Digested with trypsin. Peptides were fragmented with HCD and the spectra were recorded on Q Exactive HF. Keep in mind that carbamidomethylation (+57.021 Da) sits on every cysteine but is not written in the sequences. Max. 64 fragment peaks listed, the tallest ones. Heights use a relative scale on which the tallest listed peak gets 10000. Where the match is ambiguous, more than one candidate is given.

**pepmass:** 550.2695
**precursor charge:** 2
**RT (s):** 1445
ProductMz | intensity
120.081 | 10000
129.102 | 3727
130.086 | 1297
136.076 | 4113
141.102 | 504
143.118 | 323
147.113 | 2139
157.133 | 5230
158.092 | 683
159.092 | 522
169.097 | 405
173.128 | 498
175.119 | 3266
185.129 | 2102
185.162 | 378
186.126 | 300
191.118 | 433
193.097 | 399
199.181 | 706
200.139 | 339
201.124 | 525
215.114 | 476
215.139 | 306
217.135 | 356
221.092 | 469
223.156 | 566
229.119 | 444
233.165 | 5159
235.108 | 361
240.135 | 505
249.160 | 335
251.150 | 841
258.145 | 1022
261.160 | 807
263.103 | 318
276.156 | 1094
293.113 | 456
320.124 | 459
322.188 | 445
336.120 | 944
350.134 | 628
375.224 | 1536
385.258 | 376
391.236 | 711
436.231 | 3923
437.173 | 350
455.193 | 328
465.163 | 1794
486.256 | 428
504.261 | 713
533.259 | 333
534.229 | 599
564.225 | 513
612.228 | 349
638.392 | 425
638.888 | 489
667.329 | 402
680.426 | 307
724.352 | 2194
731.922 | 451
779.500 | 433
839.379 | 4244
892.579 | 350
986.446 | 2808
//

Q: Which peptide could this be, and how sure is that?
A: {"IFDGYEVEK": "secure"}

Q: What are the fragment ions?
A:
120.081	immonium F
129.102	y1-H2O
130.086	y1-NH3
136.076	immonium Y
147.113	y1
193.097	internal-GY-CO
201.124	internal-EV-CO
221.092	internal-GY
229.119	internal-EV
233.165	a2
235.108	internal-FD-CO
258.145	y2-H2O
261.160	b2
263.103	internal-FD
276.156	y2
293.113	internal-YE
320.124	internal-FDG
336.120	internal-DGY
350.134	internal-GYE
375.224	y3
465.163	internal-DGYE
486.256	y4-H2O
667.329	y5
724.352	y6
839.379	y7
986.446	y8

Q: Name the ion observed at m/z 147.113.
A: The peak at m/z 147.113 is assigned to y1, which represents the last residue (K), charge 1+.

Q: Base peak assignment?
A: m/z 120.081, ion immonium F, the immonium ion of phenylalanine.

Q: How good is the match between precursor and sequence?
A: Calc. m/z 550.2689, error +1.0 ppm.

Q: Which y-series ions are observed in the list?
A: y1, y2, y3, y5, y6, y7 and y8.